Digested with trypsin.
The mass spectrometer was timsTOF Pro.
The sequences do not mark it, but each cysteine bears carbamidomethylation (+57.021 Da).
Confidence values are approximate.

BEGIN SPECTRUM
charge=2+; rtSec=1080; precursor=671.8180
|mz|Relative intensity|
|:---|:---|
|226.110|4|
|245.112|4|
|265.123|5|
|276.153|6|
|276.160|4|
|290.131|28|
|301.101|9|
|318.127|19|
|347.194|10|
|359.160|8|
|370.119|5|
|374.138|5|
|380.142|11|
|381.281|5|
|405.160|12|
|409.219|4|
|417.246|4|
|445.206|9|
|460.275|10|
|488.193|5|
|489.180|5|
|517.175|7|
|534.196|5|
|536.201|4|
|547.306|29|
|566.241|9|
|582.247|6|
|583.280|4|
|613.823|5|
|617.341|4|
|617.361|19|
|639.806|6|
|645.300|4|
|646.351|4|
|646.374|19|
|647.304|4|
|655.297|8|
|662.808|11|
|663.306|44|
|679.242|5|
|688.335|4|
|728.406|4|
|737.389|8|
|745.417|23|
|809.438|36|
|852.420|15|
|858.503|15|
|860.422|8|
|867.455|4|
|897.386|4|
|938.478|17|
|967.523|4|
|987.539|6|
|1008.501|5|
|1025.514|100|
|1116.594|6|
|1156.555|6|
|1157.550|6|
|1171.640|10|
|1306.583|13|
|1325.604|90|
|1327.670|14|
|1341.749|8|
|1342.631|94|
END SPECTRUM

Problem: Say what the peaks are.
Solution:
y2: 276.153
y3: 347.194
y4: 460.275
y5: 547.306
y6: 646.374
y7: 809.438
y8: 938.478
y9: 1025.514
y10: 1156.555
b2: 318.127
b3: 405.160
b4: 534.196
y9-NH3: 1008.501
b5-H2O: 679.242
a2: 290.131
precursor-H2O++: 662.808
precursor-NH3++: 663.306
precursor: 1342.631
SEY internal: 380.142
y10 isotope: 1157.550

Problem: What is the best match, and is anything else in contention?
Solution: WMSEYVSLAEK
Probability correct: 0.99
Also possible: nothing close

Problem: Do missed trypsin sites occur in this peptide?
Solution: None.

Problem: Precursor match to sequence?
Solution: Computed m/z 671.8210, giving -4.5 ppm error.

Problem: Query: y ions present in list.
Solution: y2, y3, y4, y5, y6, y7, y8, y9 and y10.